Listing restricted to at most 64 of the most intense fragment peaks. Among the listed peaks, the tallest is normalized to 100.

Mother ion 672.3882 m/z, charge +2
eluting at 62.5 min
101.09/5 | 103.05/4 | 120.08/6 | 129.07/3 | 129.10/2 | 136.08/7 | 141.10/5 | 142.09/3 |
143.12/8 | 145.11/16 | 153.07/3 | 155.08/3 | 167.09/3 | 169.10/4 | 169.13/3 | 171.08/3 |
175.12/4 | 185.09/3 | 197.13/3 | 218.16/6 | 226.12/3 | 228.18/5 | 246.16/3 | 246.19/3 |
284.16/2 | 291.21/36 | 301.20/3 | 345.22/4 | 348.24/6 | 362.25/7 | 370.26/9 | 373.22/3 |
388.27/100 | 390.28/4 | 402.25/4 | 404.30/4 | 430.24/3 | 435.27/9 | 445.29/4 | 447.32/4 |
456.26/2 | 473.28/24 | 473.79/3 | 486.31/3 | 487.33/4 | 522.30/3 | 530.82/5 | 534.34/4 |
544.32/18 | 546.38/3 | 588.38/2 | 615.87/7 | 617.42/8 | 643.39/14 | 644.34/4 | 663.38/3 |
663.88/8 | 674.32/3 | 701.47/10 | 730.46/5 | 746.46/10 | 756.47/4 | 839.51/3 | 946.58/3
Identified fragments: 175.12 -> y1 +R, 447.32 -> y2 +K(+144.10), 546.38 -> y3 +V, 617.42 -> y4 +A, 746.46 -> y5 +E, 946.58 -> y7 +SL, 473.79 -> y7^2+, 530.82 -> y8^2+ +N, 615.87 -> y10^2+ +GL, 171.08 -> b2 +(+42.01)-AG, 284.16 -> b3 +L, 522.30 -> y8-NH3^2+, 153.07 -> b2-H2O, 663.38 -> parent-H2O^2+, 663.88 -> parent-NH3^2+, 145.11 -> whole tag
Peptide: (+42.01)-AGLNSLEAVK(+144.10)R (confidence 90%)
Modifications: acetylation on the N-terminus and an iTRAQ 4-plex tag on K10 | Elemental formula: C55[13C]3H102N17[15N]O18 | Mass error: -5.4 ppm | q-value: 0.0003 | From protein: Tropomyosin alpha-4 chain (TPM4, P67936) | Residues: 2-12 | Neutral mass: 1342.762 Da | Order not fixed by the main ion series: S5-L6

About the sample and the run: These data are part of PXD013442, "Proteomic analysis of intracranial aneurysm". Sample organism: Homo sapiens. Conditions of this sample: material: brain vessel tissue; groups in itraq mix: control and three intracranial aneurysm subgroups (pooled). Enzymatic digestion was performed using trypsin. Note that the data were acquired on LTQ Orbitrap with HCD fragmentation.